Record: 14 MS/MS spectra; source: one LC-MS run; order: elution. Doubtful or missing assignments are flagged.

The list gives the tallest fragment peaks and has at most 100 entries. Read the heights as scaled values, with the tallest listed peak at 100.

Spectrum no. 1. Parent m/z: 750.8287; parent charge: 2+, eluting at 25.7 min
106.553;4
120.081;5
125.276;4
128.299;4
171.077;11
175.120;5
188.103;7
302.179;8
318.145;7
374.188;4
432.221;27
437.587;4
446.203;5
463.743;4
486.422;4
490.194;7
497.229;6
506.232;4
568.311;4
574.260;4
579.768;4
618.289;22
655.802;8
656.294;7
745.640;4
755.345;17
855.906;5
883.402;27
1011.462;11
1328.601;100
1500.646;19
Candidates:
1) GDP(+15.99)GFQGAHGEP(+15.99)GSR: medium, 75%
Ions assigned:
120.081,immonium F
171.077,internal P(+15.99)G
175.120,y1+
318.145,internal P(+15.99)GF
432.221,y4+
446.203,internal P(+15.99)GFQ
490.194,b5+
497.229,y10-H2O++
506.232,y10++
574.260,internal P(+15.99)GFQGA
579.768,y11++
618.289,y6+
655.802,y13-H2O++
656.294,y13-NH3++
755.345,y7+
883.402,y9+
1011.462,y10+
1328.601,y13+
1500.646,prec+

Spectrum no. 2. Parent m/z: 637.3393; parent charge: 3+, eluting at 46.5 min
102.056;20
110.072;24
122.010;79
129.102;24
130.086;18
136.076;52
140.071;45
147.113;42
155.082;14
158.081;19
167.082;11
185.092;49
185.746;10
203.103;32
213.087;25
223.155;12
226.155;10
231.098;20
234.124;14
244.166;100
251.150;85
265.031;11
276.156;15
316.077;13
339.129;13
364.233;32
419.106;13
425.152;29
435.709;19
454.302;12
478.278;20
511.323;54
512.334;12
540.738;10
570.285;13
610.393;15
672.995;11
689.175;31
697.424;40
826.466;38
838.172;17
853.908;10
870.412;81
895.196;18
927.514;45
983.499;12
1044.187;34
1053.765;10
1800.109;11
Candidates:
1) LHINYNN(+0.98)LTESVGPLPK: low, 60%
2) LHINYN(+0.98)NLTESVGPLPK: very low, 30%
Ions assigned (best match):
102.056,immonium E
110.072,immonium H
129.102,y1-H2O+
130.086,y1-NH3+
136.076,immonium Y
147.113,y1+
155.082,internal GP
203.103,internal TE-CO
213.087,internal TE-H2O
223.155,a2+
226.155,y2-H2O+
231.098,internal TE
244.166,y2+
251.150,b2+
364.233,b3+
435.709,b7++
454.302,y4+
478.278,b4+
511.323,y5+
610.393,y6+
697.424,y7+
826.466,y8+
870.412,b7+
927.514,y9+
983.499,b8+

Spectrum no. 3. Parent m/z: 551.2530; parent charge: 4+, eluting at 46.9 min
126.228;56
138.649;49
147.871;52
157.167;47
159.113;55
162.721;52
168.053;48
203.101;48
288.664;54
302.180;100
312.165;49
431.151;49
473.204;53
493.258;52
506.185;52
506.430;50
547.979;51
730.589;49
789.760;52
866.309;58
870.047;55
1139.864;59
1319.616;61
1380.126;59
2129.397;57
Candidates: no peptide assigned

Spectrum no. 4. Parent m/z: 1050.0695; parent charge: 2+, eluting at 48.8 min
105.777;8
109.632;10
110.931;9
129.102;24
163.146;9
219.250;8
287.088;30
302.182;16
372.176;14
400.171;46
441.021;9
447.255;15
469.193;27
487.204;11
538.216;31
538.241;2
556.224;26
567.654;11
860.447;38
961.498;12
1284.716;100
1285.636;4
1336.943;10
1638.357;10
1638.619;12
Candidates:
1) (+27.99)-EELSSLKPILTPSTGAGVGSK: low, 40%
Ions assigned:
129.102,y1-H2O+
287.088,b2+
372.176,a3+
400.171,b3+
447.255,y5+
469.193,b4-H2O+
487.204,b4+
556.224,b5-H2O+
860.447,y10+
961.498,y11+
1284.716,y14+

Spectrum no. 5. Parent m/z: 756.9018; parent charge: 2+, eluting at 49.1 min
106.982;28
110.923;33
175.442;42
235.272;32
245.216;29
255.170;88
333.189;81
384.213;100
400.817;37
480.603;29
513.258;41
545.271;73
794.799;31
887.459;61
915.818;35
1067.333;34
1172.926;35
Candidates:
1) (+27.99)-IIEELDVKPDGTR: fairly high, 90%
PTMs: formylation on the N-terminus; Explained intensity: 55%
Ions assigned:
255.170,b2+
333.189,y3+
384.213,b3+
513.258,b4+
545.271,y5+
887.459,y8+

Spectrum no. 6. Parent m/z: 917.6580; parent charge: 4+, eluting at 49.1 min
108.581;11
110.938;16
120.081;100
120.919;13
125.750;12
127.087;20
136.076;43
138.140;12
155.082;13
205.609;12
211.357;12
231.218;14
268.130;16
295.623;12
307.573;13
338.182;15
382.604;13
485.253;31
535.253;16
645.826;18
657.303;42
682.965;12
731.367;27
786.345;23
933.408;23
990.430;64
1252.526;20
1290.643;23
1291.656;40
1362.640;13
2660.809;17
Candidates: not identified

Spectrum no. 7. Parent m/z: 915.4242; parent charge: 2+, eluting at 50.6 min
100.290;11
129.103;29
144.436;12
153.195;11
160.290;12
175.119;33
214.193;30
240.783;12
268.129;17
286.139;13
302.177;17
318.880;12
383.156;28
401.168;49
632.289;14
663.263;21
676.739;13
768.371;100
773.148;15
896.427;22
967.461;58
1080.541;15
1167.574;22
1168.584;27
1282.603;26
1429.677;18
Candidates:
1) (+27.99)-EKDFDSLAQPSFFDR: fairly high, 90%
PTMs: formylation on the N-terminus; Explained intensity: 71%
Ions assigned:
175.119,y1+
268.129,b2-H2O+
286.139,b2+
383.156,b3-H2O+
401.168,b3+
663.263,b5+
768.371,y6+
896.427,y7+
967.461,y8+
1080.541,y9+
1167.574,y10+
1168.584,y10+ 13C
1282.603,y11+
1429.677,y12+

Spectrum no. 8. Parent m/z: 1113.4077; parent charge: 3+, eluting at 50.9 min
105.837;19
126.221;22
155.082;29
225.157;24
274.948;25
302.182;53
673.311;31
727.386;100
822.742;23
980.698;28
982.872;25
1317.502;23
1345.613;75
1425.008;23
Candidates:
1) C(+45.99)TAC(+45.99)EPGYTGQYC(+45.99)EQC(+45.99)APGYEGDPNVQGGR at M+1: low, 60%
Ions assigned:
155.082,internal PG
673.311,y13++
727.386,y7+
1345.613,y13+

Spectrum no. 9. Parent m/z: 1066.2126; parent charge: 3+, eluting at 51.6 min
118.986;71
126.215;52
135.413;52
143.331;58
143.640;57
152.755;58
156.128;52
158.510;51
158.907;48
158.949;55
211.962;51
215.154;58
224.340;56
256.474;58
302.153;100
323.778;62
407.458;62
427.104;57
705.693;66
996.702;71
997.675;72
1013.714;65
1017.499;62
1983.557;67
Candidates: unassigned

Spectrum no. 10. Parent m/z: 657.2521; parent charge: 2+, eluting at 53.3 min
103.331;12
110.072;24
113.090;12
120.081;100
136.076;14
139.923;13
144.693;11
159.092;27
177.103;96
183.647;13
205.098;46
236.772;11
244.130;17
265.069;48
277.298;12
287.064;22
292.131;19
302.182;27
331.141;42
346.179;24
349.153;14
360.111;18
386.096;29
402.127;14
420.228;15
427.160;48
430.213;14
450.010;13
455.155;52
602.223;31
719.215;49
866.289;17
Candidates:
1) GFSGVFPAC(+45.99)HPC(+45.99): high, 99%
PTMs: methylthio (MMTS) blocking on C9 and methylthio (MMTS) blocking on C12; Explained intensity: 65%; Cleavage: one end was not made by the enzyme
Ions assigned:
110.072,immonium H
120.081,immonium F
177.103,a2+
205.098,b2+
244.130,internal SGV
265.069,y2+
287.064,internal C(+45.99)H
292.131,b3+
331.141,b4-H2O+
349.153,b4+
360.111,y6++
402.127,y3+
430.213,b5-H2O+
455.155,internal PAC(+45.99)H
719.215,y6+
866.289,y7+

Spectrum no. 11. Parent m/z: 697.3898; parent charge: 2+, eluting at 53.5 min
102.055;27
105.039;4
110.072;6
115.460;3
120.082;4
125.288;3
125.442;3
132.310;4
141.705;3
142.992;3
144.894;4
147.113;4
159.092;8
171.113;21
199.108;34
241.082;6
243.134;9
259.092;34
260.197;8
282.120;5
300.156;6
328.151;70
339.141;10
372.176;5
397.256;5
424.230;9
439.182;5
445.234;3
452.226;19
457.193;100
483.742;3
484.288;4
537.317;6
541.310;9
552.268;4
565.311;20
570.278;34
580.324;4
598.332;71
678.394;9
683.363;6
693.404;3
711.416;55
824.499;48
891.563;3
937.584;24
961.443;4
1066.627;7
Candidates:
1) (+27.99)-GLEELLIGGSHLK: fairly high, 90%
PTMs: formylation on the N-terminus; Explained intensity: 84%
Ions assigned:
102.055,immonium E
110.072,immonium H
147.113,y1+
171.113,a2+
199.108,b2+
241.082,internal EE-H2O
243.134,internal LE
259.092,internal EE
260.197,y2+
282.120,internal GSH
300.156,a3+
328.151,b3+
339.141,internal GGSH
372.176,internal LEE
397.256,y3+
439.182,b4-H2O+
457.193,b4+
484.288,y4+
541.310,y5+
552.268,b5-H2O+
570.278,b5+
580.324,y6-H2O+
598.332,y6+
683.363,b6+
693.404,y7-H2O+
711.416,y7+
824.499,y8+
937.584,y9+
1066.627,y10+

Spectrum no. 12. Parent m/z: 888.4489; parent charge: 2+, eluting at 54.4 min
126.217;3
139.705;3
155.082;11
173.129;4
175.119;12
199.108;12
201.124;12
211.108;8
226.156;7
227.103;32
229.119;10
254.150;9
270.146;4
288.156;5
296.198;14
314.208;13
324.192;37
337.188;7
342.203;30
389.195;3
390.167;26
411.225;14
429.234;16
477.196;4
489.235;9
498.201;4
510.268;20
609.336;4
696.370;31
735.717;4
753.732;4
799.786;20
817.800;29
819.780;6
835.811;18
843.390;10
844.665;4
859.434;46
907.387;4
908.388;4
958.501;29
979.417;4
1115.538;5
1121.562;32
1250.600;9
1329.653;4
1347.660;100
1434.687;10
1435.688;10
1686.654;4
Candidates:
1) (+27.99)-ISLSPEYVYSVSTFR: fairly high, 85%
PTMs: formylation on the N-terminus; Explained intensity: 75%
Ions assigned:
175.119,y1+
199.108,internal PE-CO
201.124,a2+
211.108,b2-H2O+
227.103,internal PE
229.119,b2+
270.146,internal SLS-H2O
288.156,internal SLS
314.208,a3+
324.192,b3-H2O+
342.203,b3+
390.167,internal PEY
411.225,b4-H2O+
429.234,b4+
477.196,internal SPEY
489.235,internal PEYV
510.268,y4+
609.336,y5+
696.370,y6+
859.434,y7+
958.501,y8+
1121.562,y9+
1250.600,y10+
1329.653,y11-H2O+
1347.660,y11+
1434.687,y12+
1435.688,y12+ 13C

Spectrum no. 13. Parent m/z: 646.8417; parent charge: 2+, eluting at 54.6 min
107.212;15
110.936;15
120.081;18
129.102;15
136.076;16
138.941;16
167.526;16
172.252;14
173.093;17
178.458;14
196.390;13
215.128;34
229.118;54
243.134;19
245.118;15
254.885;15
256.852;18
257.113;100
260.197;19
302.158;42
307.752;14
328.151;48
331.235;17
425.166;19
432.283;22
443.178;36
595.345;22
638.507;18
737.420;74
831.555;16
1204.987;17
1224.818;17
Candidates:
1) (+27.99)-DLADLAAYTALK: fairly high, 90%
PTMs: formylation on the N-terminus; Explained intensity: 57%
Ions assigned:
129.102,y1-H2O+
136.076,immonium Y
173.093,internal TA
229.118,a2+
257.113,b2+
260.197,y2+
328.151,b3+
331.235,y3+
425.166,b4-H2O+
432.283,y4+
443.178,b4+
595.345,y5+
737.420,y7+

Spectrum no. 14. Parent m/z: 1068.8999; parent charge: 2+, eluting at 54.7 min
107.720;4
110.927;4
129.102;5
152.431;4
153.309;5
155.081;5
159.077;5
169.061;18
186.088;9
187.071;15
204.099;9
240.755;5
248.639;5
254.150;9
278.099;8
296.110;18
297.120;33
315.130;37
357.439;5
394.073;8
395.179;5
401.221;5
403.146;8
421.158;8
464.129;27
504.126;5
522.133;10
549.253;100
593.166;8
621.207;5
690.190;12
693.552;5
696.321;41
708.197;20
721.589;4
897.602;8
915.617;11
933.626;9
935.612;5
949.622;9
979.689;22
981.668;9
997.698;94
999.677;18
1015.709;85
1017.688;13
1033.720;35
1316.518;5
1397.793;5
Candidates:
1) (+27.99)-GTQC(+45.99)EDINEC(+45.99)EVFPGVC(+45.99)K: fairly high, 90%
PTMs: formylation on the N-terminus, methylthio (MMTS) blocking on C4, methylthio (MMTS) blocking on C10 and methylthio (MMTS) blocking on C17; Explained intensity: 50%
Ions assigned:
129.102,y1-H2O+
155.081,internal PG
159.077,a2+
169.061,b2-H2O+
187.071,b2+
254.150,internal PGV
278.099,y2-H2O+
296.110,y2+
297.120,b3-H2O+
315.130,b3+
394.073,internal C(+45.99)ED
395.179,y3+
401.221,internal VFPG
403.146,internal PGVC(+45.99)
464.129,b4+
522.133,internal QC(+45.99)ED
549.253,y5+
593.166,b5+
690.190,b6-H2O+
696.321,y6+
708.197,b6+
1316.518,y11+

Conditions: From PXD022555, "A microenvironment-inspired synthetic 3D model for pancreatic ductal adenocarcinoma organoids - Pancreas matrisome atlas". The biological material was derived from Mus musculus. The sample: strain: C57BL/6; material: pancreas; health: normal; extract: extracellular matrix proteins. Digest: trypsin. Acquisition instrument: Q Exactive HF-X.